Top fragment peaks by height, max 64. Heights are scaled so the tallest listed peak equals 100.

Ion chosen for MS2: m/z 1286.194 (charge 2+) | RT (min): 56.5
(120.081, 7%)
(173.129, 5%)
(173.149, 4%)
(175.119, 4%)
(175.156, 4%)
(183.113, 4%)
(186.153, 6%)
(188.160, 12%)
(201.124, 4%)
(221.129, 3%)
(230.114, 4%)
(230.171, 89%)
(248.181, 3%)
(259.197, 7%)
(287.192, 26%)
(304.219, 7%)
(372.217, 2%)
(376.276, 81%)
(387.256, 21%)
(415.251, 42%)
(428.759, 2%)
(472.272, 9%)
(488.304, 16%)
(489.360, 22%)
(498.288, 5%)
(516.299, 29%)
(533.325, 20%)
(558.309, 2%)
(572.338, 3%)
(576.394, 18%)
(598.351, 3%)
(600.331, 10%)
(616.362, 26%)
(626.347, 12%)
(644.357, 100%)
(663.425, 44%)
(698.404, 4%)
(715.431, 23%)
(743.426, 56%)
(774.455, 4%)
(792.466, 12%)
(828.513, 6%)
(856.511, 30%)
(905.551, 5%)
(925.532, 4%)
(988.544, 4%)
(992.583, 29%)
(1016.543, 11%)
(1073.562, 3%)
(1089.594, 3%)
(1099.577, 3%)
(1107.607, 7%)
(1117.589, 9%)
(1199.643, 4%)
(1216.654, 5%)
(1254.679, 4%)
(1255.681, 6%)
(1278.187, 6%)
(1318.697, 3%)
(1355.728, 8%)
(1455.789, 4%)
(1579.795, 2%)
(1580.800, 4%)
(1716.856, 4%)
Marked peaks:
644.357  b4
230.171  intact tag
376.276  y1
743.426  b5
663.425  y4
415.251  b2
856.511  b6
516.299  b3
992.583  y7
616.362  a4
287.192  b1
715.431  a5
489.360  y2
387.256  a2
576.394  y3
488.304  a3
792.466  y5
626.347  b4-H2O
1016.543  b7
1117.589  b8
1355.728  y10
259.197  a1
120.081  imm(F)
1107.607  y8
828.513  a6
1255.681  y9 isotope
905.551  y6
498.288  b3-H2O
1216.654  b9
173.129  internal-TV-CO
988.544  a7
774.455  y5-H2O
1254.679  y9
183.113  internal-TV-H2O
201.124  internal-TV
230.114  internal-QT
1099.577  b8-H2O
1089.594  y8-H2O
1579.795  b12
Suggested sequence: (+229.16)-GQTQVLC(+57.02)TVTFDSLESSIK(+229.16)
Estimated probability: 0.99
Other possibilities: nothing close
Formula: C106[13C]8H189N25[15N]2O37S; Theoretical neutral mass: 2570.3667 Da; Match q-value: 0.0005; From protein: Polyribonucleotide nucleotidyltransferase 1, mitochondrial (Pnpt1, Q8K1R3); Location: 389-407

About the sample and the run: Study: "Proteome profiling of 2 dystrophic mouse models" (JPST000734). Organism: Mus musculus. Conditions of this sample: strain: C57BL/6 background; material: tibialis anterior muscle; health: mixed: healthy and Duchenne muscular dystrophy models; multiplexed genotypes: wild type, mdx, mdx52 (3 mice each); fraction: IEF fraction 45. Proteolytic enzyme: trypsin. The instrument was Q Exactive, and the fragmentation method was HCD.